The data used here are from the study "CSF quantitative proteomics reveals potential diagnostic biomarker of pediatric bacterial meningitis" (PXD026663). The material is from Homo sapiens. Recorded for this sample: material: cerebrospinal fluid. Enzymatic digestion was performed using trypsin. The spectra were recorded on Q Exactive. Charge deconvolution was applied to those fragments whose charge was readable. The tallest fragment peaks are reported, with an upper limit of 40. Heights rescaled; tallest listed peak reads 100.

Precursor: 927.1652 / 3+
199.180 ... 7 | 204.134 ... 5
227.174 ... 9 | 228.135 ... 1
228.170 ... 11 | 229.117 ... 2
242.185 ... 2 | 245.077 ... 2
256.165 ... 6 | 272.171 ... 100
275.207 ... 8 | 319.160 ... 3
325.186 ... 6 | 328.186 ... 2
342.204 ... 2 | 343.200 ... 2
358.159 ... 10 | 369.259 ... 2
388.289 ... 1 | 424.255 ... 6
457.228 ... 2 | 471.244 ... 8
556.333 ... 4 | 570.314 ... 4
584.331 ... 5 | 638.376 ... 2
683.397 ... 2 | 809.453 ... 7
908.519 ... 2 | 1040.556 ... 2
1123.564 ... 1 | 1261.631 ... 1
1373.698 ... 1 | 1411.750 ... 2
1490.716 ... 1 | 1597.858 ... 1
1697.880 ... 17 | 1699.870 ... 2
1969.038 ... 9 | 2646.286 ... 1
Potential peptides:
1. LLEDLVQPPTITQQSPKDYIIDPR, probability 0.90
Elemental formula: C125H203N31O40 | Intensity explained: 66% | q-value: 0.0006 | Order not shown by the fragments: E3-D4, P8-D22, P23-R24
Marked peaks: 199.180: a2, 227.174: b2, 228.135: int VQ, 229.117: int DL, 245.077: int ED, 272.171: y2, 325.186: int VQP, 328.186: int DLV, 342.204: int IID, 343.200: int ITQ, 358.159: int LED, 457.228: int EDLV, 471.244: b4, 556.333: a5, 584.331: b5, 683.397: b6, 1969.038: y17